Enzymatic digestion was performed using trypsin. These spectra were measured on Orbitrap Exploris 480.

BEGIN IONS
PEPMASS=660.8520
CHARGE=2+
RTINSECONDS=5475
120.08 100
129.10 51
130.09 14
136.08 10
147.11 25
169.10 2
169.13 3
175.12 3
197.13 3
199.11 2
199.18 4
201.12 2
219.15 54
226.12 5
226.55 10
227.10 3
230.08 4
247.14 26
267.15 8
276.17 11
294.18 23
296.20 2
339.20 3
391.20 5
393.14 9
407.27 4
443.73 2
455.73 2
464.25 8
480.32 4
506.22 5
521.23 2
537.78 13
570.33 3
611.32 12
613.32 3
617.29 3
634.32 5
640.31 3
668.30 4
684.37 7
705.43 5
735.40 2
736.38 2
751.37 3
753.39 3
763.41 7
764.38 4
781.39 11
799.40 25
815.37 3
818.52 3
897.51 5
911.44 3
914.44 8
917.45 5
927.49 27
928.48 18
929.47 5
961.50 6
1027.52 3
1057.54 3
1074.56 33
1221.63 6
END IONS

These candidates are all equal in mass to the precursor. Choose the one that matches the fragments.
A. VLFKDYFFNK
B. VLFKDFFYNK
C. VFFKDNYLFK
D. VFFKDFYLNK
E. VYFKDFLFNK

Choice C, VFFKDNYLFK. Matched b and y ions by option: 4 for A, 4 for B, 16 for C, 10 for D and 3 for E.

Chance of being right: 99%
Fragment ions: [(120.08, "immonium F"), (219.15, "a2"), (129.10, "y1-H2O"), (1074.56, "y8"), (927.49, "y7"), (247.14, "b2"), (147.11, "y1"), (799.40, "y6"), (294.18, "y2"), (130.09, "y1-NH3"), (537.78, "y8^2"), (611.32, "y9^2"), (276.17, "y2-H2O"), (781.39, "y6-H2O"), (136.08, "immonium Y"), (393.14, "internal DNY"), (914.44, "b7"), (464.25, "y7^2"), (684.37, "y5"), (1221.63, "y9"), (506.22, "internal DNYL"), (391.20, "y6-H2O^2"), (407.27, "y3"), (230.08, "internal DN"), (1027.52, "b8"), (570.33, "y4"), (751.37, "b6"), (1057.54, "y8-NH3"), (455.73, "y7-NH3^2")]